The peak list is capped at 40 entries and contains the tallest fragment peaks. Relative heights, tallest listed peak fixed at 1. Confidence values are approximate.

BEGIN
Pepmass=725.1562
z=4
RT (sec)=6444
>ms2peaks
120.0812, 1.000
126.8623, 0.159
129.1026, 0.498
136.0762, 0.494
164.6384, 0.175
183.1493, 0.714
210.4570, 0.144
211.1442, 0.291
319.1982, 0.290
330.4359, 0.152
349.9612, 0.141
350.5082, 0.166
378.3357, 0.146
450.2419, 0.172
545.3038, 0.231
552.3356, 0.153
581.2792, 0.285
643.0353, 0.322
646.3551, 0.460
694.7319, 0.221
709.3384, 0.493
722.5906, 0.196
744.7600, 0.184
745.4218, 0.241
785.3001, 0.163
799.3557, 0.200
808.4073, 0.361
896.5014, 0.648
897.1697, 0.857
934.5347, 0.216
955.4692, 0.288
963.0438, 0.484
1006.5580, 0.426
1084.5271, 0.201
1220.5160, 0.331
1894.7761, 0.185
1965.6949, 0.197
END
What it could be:
1. PLFGKSQKSPAELVRSLKDAVTALERG, probability 90%
PTMs: none; Molecular formula: C128H217N37O39; Share of listed intensity explained: 40%; Bonds covered: 7 of 26; Source protein: Protein Mo25 (LOC113493450, A0A7E5VG32); Location: 2-28; Taxon: Trichoplusia ni; Measured neutral mass: 2896.596 Da; Order taken from the database: P1-L2, F3-K8, P10-D19, A23-G27
Labelled peaks: 120.08 is imm F, 183.15 is a2, 896.50 is y25+++, 963.04 is y18++, 646.36 is y6, 1006.56 is y19++, 211.14 is b2, 745.42 is y7, 545.30 is y5, 694.73 is b19+++

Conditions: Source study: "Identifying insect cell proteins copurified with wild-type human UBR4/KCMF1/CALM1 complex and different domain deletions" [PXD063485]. Sample organism: Trichoplusia ni. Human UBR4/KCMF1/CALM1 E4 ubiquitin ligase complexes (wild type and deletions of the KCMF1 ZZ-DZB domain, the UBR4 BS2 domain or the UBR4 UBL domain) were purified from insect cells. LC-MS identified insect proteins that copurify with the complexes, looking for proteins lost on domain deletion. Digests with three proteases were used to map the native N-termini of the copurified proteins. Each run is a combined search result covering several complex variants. Sample details: strain: High Five cells; material: purified recombinant human UBR4/KCMF1/CALM1 complex with copurified insect proteins; extract: HisTrap affinity and size-exclusion purification. The enzyme used for digestion was Asp-N. The measurements used Orbitrap Exploris 480 as the mass spectrometer and HCD for fragmentation.